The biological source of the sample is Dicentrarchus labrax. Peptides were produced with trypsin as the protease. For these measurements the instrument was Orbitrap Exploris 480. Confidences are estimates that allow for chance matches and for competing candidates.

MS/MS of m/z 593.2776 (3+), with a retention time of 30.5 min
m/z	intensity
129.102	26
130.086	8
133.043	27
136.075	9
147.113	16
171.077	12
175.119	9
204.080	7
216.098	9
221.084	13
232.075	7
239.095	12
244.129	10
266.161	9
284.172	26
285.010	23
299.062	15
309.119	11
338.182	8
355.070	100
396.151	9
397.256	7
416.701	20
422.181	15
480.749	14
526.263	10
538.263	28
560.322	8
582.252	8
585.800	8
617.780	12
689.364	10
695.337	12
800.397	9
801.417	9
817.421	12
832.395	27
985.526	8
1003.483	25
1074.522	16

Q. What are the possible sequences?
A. QSQSLC(+57.02)AGEQEYIHK
Confidence in the match: 99%
Other possibilities: none

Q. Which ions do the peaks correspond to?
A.
- y1-H2O, 129.102
- y1-NH3, 130.086
- C(cam) immonium, 133.043
- Y immonium, 136.075
- y1, 147.113
- b2, 216.098
- y2-H2O, 266.161
- y2, 284.172
- y3, 397.256
- b5-H2O, 526.263
- y4, 560.322
- y10++, 617.780
- y5, 689.364
- y6-NH3, 800.397
- y6, 817.421
- y8, 1003.483
- y9, 1074.522

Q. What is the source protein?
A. PLA2c domain-containing protein (LOC127356989, A0A8C4P078), residues 43 to 57.